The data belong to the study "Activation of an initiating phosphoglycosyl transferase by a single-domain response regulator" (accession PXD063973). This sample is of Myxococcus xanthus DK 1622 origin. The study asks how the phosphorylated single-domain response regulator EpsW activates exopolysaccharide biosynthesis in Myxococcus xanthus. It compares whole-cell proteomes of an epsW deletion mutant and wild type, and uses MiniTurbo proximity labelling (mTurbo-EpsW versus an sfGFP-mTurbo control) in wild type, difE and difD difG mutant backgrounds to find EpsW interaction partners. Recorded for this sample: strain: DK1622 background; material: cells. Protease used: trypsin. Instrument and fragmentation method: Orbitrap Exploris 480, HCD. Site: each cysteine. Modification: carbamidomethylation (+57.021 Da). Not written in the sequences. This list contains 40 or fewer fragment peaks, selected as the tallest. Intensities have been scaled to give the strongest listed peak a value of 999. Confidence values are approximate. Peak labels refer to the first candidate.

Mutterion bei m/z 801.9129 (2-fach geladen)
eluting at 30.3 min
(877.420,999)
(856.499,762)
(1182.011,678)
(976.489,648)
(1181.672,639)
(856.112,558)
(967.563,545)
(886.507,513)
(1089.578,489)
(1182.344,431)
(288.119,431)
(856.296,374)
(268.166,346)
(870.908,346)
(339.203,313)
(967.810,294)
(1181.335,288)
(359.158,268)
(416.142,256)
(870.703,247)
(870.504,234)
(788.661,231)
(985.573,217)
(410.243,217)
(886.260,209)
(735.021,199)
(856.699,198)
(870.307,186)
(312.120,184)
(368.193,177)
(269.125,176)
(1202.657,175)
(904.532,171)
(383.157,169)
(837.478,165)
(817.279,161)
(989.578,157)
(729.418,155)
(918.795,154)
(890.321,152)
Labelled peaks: int(TGE) = 288.119 | b(3)-H2O = 312.120 | int(TGEA) = 359.158 | b(4)-H2O = 383.157 | y(8) = 877.420 | y(9) = 976.489 | y(10) = 1089.578 | y(11) = 1202.657
Top hit: EEAALLVGTWTGEAR (probable, 90%)
Modifications: none
Precursor error: +3.9 ppm
Explained intensity: 26%
Cleavages seen: 4 of 14
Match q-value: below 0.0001
Taxon: Myxococcus xanthus